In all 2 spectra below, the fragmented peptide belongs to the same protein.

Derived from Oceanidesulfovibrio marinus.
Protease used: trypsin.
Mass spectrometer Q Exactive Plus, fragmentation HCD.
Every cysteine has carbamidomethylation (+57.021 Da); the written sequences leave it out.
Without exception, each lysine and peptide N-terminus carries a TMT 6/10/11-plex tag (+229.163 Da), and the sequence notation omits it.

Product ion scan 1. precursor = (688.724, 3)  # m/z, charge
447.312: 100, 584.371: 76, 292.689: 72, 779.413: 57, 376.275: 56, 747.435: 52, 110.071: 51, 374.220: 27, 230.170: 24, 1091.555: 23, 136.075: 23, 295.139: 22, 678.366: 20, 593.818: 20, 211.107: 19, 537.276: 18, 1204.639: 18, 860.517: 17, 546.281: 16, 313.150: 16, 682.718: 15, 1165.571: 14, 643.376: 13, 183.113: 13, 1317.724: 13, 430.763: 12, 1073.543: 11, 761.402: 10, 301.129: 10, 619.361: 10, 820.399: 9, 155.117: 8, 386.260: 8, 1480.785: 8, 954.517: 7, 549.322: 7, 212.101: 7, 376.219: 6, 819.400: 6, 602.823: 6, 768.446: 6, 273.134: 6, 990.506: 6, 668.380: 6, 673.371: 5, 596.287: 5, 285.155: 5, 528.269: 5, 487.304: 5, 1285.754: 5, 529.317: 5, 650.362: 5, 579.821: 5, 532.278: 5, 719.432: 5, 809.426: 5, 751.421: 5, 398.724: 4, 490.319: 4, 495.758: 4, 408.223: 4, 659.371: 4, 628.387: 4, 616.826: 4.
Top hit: GVYETPGGTLLYHAK [99%]
Interpreted peaks: [(447.312, "y2"), (584.371, "y3"), (292.689, "y3²⁺"), (779.413, "b5"), (376.275, "y1"), (747.435, "y4"), (110.071, "imm. H"), (374.220, "y4²⁺"), (230.170, "cleaved tag"), (1091.555, "b9"), (136.075, "imm. Y"), (678.366, "b4"), (1204.639, "b10"), (860.517, "y5"), (313.150, "int TPGG"), (682.718, "precursor-H2O³⁺"), (643.376, "y10²⁺"), (1317.724, "b11"), (430.763, "y5²⁺"), (1073.543, "b9-H2O"), (761.402, "b5-H2O"), (301.129, "int YH"), (386.260, "b2"), (1480.785, "b12"), (549.322, "b3"), (212.101, "int PGG"), (273.134, "int YH-CO"), (990.506, "b8"), (487.304, "y6²⁺"), (1285.754, "y10"), (529.317, "y7-NH3²⁺"), (809.426, "b13²⁺"), (751.421, "a5")]

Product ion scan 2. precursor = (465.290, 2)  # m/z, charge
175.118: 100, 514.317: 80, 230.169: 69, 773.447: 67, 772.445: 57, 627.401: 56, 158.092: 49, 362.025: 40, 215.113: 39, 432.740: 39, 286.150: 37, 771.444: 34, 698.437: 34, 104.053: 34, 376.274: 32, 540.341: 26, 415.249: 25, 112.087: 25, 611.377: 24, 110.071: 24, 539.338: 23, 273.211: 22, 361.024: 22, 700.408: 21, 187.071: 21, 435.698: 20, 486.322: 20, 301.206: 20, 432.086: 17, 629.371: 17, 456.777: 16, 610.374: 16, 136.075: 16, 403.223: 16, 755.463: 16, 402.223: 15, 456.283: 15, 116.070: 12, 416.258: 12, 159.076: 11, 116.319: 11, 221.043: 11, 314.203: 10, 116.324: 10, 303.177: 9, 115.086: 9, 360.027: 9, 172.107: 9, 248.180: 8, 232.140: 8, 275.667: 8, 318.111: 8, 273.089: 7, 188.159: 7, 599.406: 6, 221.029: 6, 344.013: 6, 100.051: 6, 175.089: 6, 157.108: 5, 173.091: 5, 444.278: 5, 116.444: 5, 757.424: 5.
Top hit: ANVIAGR [99%]
Interpreted peaks: [(175.118, "y1"), (514.317, "b3"), (230.169, "cleaved tag"), (627.401, "b4"), (158.092, "y1-NH3"), (215.113, "y2-NH3"), (286.150, "y3-NH3"), (698.437, "b5"), (415.249, "b2"), (112.087, "imm. R-NH3"), (273.211, "a1"), (486.322, "a3"), (301.206, "b1"), (629.371, "y6"), (456.777, "precursor-NH3²⁺"), (610.374, "b4-NH3"), (755.463, "b6"), (456.283, "precursor-H2O²⁺"), (416.258, "y4"), (303.177, "y3"), (232.140, "y2"), (599.406, "a4"), (157.108, "y1-H2O")]

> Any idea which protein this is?
Argininosuccinate synthase (argG, A0A6P1ZFM9).

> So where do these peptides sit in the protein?
ANVIAGR (246-252), GVYETPGGTLLYHAK (272-286).

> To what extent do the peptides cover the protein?
Residue count: 22 covered of 400 total (6%).